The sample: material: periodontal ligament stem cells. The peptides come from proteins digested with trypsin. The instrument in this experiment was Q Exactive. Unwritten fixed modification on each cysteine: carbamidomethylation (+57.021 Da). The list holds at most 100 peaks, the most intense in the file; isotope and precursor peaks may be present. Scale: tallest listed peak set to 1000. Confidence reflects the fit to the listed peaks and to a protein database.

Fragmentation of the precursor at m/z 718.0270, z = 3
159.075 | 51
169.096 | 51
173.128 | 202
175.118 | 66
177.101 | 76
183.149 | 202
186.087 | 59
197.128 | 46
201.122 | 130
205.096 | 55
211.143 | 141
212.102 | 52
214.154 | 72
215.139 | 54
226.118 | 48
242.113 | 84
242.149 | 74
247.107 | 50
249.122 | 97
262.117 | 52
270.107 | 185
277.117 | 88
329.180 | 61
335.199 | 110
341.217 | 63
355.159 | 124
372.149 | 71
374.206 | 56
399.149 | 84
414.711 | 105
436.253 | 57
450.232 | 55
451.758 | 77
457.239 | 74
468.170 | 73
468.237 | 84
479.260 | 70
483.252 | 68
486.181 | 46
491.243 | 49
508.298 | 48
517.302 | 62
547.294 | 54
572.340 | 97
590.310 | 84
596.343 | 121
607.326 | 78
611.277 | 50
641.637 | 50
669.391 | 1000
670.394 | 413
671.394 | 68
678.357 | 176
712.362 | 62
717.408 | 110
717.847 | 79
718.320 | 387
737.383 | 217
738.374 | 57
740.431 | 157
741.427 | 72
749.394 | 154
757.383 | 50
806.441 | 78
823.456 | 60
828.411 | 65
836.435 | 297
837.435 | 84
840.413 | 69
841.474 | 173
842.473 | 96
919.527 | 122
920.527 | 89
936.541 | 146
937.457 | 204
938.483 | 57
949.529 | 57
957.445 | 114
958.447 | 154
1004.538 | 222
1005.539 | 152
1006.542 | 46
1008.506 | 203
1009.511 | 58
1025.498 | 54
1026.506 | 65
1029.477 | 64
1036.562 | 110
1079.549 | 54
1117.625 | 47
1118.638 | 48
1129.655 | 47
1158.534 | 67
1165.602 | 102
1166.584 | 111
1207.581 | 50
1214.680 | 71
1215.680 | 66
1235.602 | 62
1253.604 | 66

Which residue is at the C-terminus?
Lysine (K)

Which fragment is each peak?
mz,ion
479.260,y4
607.326,y5 +Q
678.357,y6 +A
749.394,y7 +A
836.435,y8 +S
937.457,y9 +T
1008.506,y10 +A
1079.549,y11 +A
1166.584,y12 +S
1253.604,y13 +S
201.122,b2 +TV
329.180,b3 +Q
757.383,b8
828.411,b9 +A
1235.602,y13-H2O
483.252,b5-H2O
173.128,a2
712.362,p-NH3 3+
837.435,y8 iso1
1009.511,y10 iso1

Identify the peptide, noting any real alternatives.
{"TVQTAAANAASSAATSAAQNAFK": 0.99}
Probable second peptide in the scan: QLVKPEQLPIYTAPPLQSK [z=3] - b2 242.149, b3 341.217, y5 572.340, y6 669.391, y7 740.431, y8 841.474, y9 1004.538, y10 1117.625, y11 1214.680